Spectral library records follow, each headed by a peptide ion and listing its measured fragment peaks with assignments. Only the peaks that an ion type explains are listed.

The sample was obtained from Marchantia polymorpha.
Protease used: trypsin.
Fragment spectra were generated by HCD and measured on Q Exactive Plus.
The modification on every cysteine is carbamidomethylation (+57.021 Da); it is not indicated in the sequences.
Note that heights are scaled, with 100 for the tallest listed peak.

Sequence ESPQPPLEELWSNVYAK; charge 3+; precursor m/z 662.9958
101.071 Th, 7 Imm-Q
102.055 Th, 39 a(1)
129.102 Th, 19 y(1)-H2O
130.086 Th, 9 y(1)-NH3
136.076 Th, 14 Imm-Y
147.112 Th, 26 y(1)
159.091 Th, 95 Imm-W
186.123 Th, 7 internal-NV-CO
189.087 Th, 10 a(2)
198.123 Th, 7 internal-PQ-CO
199.072 Th, 12 b(2)-H2O
201.123 Th, 9 y(2)-NH3
202.082 Th, 11 internal-SN
214.118 Th, 5 internal-NV
217.081 Th, 13 b(2)
218.150 Th, 27 y(2)
226.118 Th, 78 internal-PQ
241.080 Th, 8 internal-EE-H2O
259.092 Th, 14 internal-EE
301.150 Th, 17 internal-SNV
308.196 Th, 17 internal-PPL
313.150 Th, 17 internal-SPQ
340.186 Th, 10 internal-PLE
381.212 Th, 38 y(3)
424.183 Th, 14 b(4)-H2O
425.708 Th, 21 y(7)-NH3 2+
434.219 Th, 6 y(7) 2+
434.722 Th, 6 y(7) 2+ isotope
437.240 Th, 40 internal-PPLE
442.196 Th, 18 b(4)
469.229 Th, 9 internal-PLEE
480.281 Th, 9 y(4)
487.228 Th, 10 internal-WSNV
521.235 Th, 6 b(5)-H2O
533.306 Th, 13 internal-PQPPL
539.241 Th, 6 b(5)
566.280 Th, 61 internal-PPLEE
594.324 Th, 13 y(5)
679.366 Th, 18 internal-PPLEEL
681.355 Th, 80 y(6)
749.379 Th, 7 b(7)
764.395 Th, 9 y(13)-H2O 2+
773.399 Th, 47 y(13) 2+
867.433 Th, 100 y(7)
878.421 Th, 9 b(8)
980.523 Th, 22 y(8)
1007.467 Th, 20 b(9)
1109.551 Th, 9 y(9)
1120.540 Th, 7 b(10)
ID confidence: almost certain

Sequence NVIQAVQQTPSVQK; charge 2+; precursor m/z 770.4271
101.071 Th, 7 Imm-Q
129.102 Th, 8 y(1)-H2O
130.086 Th, 6 y(1)-NH3
147.112 Th, 13 y(1)
185.092 Th, 4 internal-PS
186.123 Th, 70 a(2)
199.107 Th, 3 internal-TP
200.103 Th, 5 internal-QA
214.118 Th, 100 b(2)
228.134 Th, 4 internal-VQ
242.149 Th, 24 internal-IQ
257.123 Th, 3 internal-QQ
257.160 Th, 6 y(2)-H2O
258.145 Th, 13 y(2)-NH3
275.171 Th, 13 y(2)
284.160 Th, 3 internal-PSV
299.171 Th, 7 internal-QAV
299.204 Th, 3 a(3)
309.190 Th, 5 b(3)-H2O
313.187 Th, 15 internal-IQA
327.202 Th, 36 b(3)
374.239 Th, 4 y(3)
412.215 Th, 5 internal-PSVQ
412.257 Th, 5 internal-VIQA
427.227 Th, 4 internal-QAVQ
455.261 Th, 9 b(4)
461.273 Th, 3 y(4)
509.270 Th, 6 b(5)-NH3
526.298 Th, 23 b(5)
540.314 Th, 4 y(5)-H2O
558.324 Th, 69 y(5)
598.323 Th, 11 y(11)-H2O 2+
607.323 Th, 4 y(11) 2+
608.337 Th, 4 b(6)-NH3
625.368 Th, 9 b(6)
659.370 Th, 26 y(6)
663.868 Th, 3 y(12) 2+
753.428 Th, 3 b(7)
787.424 Th, 15 y(7)
897.473 Th, 7 y(8)-H2O
898.463 Th, 22 y(8)-NH3
915.488 Th, 33 y(8)
1014.557 Th, 35 y(9)
1067.572 Th, 3 y(10)-H2O
1068.566 Th, 6 y(10)-NH3
1085.594 Th, 47 y(10)
1196.625 Th, 19 y(11)-NH3
1213.652 Th, 38 y(11)
1326.739 Th, 19 y(12)
ID confidence: almost certain